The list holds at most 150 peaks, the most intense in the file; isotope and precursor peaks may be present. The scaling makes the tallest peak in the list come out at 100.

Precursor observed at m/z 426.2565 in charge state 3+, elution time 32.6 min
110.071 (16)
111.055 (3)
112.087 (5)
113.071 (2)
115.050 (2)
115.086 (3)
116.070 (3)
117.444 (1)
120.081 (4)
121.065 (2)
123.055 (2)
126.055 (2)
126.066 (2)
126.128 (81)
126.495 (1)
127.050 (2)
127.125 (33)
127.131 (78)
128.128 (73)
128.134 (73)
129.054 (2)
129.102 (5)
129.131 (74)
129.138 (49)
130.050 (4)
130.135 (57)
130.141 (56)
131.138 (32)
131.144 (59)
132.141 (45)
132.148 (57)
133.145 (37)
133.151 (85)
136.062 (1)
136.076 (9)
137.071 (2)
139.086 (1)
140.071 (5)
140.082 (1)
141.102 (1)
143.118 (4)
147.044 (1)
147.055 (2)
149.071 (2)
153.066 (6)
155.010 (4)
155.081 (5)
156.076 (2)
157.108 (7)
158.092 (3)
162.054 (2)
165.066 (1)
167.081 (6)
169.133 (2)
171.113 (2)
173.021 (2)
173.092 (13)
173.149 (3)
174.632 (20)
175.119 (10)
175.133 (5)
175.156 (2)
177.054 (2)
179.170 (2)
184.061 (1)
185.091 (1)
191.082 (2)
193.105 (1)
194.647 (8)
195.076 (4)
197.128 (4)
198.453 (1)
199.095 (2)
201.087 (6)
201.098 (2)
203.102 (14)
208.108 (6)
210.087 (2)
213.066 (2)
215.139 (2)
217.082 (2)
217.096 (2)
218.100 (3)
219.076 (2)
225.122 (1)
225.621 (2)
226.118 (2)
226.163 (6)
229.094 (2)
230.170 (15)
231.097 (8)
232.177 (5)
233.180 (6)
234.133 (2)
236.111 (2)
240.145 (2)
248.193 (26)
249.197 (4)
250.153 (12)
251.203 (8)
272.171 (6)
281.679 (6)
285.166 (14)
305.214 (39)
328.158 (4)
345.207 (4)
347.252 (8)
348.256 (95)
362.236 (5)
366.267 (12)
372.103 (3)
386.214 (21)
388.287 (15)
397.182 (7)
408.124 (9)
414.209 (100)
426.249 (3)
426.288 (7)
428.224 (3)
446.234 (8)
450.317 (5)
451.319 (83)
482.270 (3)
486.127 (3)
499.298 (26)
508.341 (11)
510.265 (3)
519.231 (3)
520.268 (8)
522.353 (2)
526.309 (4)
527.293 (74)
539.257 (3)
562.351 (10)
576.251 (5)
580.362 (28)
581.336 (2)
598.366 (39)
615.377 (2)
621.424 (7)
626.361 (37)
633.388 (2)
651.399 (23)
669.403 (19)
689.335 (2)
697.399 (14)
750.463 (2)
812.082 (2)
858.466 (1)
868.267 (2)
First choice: RQEIVAEK(+304.21) - confident, 99%
Elemental formula: C49[13C]7H98N14[15N]2O17; Theoretical neutral mass: 1275.7471 Da; Explained intensity: 72%; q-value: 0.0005; Source protein: Coronin (Coro1c, A6J220); Precursor neutral mass: 1275.748 Da
Fragment assignments: 112.087 -> immonium R-NH3, 126.128 -> reporter, 127.125 -> reporter, 127.131 -> reporter, 128.128 -> reporter, 128.134 -> reporter, 129.131 -> reporter, 129.138 -> reporter, 130.135 -> reporter, 130.141 -> reporter, 131.138 -> reporter, 131.144 -> reporter, 132.141 -> reporter, 132.148 -> reporter, 133.145 -> reporter, 133.151 -> reporter, 143.118 -> VA-CO internal, 171.113 -> VA internal, 173.092 -> AE-CO internal, 199.095 -> b3-NH3²⁺, 201.087 -> AE internal, 226.163 -> y1²⁺, 281.679 -> y2-H2O²⁺, 285.166 -> b2, 305.214 -> whole tag, 386.214 -> a3, 397.182 -> b3-NH3, 414.209 -> b3, 451.319 -> y1, 499.298 -> a4, 510.265 -> b4-NH3, 527.293 -> b4, 562.351 -> y2-H2O, 580.362 -> y2, 598.366 -> a5, 626.361 -> b5, 633.388 -> y3-H2O, 651.399 -> y3, 669.403 -> a6, 697.399 -> b6, 750.463 -> y4

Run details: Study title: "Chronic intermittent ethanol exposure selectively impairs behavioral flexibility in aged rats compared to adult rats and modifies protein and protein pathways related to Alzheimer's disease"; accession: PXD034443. Origin (species): Rattus norvegicus. Peptides were produced with trypsin as the protease. For these measurements the instrument was Q Exactive HF.